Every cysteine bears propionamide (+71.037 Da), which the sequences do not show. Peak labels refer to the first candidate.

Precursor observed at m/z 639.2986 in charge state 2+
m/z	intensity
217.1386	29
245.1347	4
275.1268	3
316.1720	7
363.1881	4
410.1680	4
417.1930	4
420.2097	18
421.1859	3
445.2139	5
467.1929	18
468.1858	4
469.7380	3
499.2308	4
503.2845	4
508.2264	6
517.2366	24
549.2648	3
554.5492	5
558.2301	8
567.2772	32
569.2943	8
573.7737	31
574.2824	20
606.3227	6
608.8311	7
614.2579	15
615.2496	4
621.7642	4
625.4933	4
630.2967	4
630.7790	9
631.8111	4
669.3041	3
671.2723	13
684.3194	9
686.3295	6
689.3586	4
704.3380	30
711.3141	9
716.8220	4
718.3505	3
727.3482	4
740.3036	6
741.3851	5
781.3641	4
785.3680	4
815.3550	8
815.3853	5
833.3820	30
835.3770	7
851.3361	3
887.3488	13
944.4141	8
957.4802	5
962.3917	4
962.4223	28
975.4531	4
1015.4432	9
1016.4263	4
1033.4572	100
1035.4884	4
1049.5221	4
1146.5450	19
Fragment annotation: 1033.4572 -> y9, 567.2772 -> y5, 573.7737 -> y10++, 704.3380 -> y6, 833.3820 -> y7, 217.1386 -> a2, 962.4223 -> y8, 517.2366 -> y9++, 1146.5450 -> y10, 420.2097 -> y4, 467.1929 -> int(AEEH), 630.7790 -> prec-NH3++, 1015.4432 -> y9-H2O, 711.3141 -> b6, 944.4141 -> y8-H2O, 316.1720 -> b3, 508.2264 -> y9-H2O++, 686.3295 -> y6-H2O, 445.2139 -> b4, 630.2967 -> prec-H2O++, 417.1930 -> y7++, 363.1881 -> y3, 245.1347 -> b2, 1016.4263 -> y9-NH3, 549.2648 -> y5-H2O
Likeliest peptide: MIAEEHFGSEK
Confidence in the match: 99%
Calculated mass: 1276.5758 Da; Mass error: +5.4 ppm; Explained intensity: 66%; Backbone bonds with an ion: 8 of 10; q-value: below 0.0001; From protein: Spectrin beta chain, non-erythrocytic 1 (SPTBN1, Q01082); Location: 704-714; Protein's organism: Homo sapiens; Precursor neutral mass: 1276.583 Da; Specificity: one end was not made by the enzyme; Order not shown by the fragments: S9-K11

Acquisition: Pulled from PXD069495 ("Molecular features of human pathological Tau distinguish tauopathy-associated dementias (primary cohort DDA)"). The sample material stems from Homo sapiens. Recorded for this sample: material: cerebral cortex; clinical group: Alzheimer disease; extract: sarkosyl-insoluble fraction. Proteins were digested with trypsin. MS used: timsTOF Pro.